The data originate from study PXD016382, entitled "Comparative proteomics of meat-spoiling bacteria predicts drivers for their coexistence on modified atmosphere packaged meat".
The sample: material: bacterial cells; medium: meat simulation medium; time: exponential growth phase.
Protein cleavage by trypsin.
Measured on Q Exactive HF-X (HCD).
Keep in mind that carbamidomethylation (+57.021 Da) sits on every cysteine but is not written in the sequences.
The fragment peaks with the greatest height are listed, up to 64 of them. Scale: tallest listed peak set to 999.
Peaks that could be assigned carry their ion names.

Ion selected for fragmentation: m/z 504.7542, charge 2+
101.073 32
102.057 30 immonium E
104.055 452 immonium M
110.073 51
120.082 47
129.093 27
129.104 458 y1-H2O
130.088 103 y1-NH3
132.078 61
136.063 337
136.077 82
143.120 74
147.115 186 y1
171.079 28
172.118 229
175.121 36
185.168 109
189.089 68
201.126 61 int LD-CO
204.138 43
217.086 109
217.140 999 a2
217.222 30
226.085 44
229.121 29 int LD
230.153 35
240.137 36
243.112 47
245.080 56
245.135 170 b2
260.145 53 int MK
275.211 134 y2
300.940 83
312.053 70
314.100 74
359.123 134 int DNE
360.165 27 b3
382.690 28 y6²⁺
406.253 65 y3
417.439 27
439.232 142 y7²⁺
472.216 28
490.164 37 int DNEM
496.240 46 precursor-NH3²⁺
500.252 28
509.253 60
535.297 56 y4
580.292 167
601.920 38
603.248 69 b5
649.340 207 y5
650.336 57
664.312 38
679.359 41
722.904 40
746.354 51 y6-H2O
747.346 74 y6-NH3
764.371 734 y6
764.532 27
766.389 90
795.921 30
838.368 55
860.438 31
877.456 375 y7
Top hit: MLDNEMKK [99%]
Modifications: none; Elemental formula: C41H73N11O14S2; Monoisotopic mass: 1007.4780 Da; Mass error: +15.7 ppm; Bond coverage: 7 of 7; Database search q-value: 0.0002; Protein match: DNA polymerase I (polA, A0AAW9K2K1); Neutral mass: 1007.494 Da; Order taken from the database: none
Likely also present: DESVAYGNR (2+), giving y1 175.121, b2 245.080, y4 509.253, y5 580.292, y6 679.359, y7 766.389